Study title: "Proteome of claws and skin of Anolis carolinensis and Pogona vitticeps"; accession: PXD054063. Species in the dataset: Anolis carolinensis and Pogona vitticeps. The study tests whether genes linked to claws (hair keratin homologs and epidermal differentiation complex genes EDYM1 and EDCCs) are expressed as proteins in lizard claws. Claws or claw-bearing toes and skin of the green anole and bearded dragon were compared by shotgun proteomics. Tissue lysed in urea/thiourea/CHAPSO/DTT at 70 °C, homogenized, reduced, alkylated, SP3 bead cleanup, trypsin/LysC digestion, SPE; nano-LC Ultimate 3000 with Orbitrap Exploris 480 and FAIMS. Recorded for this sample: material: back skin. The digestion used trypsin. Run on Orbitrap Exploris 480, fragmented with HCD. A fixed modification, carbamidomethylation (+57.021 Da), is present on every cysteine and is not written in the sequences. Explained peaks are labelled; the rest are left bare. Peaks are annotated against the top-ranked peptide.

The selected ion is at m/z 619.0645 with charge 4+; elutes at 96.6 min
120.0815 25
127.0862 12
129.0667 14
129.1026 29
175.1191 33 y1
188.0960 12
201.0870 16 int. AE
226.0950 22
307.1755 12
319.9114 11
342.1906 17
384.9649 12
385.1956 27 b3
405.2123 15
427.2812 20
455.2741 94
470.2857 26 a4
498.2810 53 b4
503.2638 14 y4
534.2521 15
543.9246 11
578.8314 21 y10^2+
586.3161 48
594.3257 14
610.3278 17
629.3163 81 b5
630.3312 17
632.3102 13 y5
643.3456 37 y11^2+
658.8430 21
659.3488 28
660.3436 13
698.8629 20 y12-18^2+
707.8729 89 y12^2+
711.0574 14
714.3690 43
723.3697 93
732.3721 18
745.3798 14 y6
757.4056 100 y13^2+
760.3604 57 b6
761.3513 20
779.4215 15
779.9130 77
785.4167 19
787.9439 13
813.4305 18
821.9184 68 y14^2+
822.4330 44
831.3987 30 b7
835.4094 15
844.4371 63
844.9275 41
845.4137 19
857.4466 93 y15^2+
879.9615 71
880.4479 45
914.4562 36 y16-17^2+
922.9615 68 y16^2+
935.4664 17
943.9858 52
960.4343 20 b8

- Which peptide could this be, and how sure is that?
  - RNNLMMAEVEELRAALEQAER | secure, 99%

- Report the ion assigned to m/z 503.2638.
  Ion y4 is the peak at m/z 503.2638: the last 4 residues (QAER), charge 1+.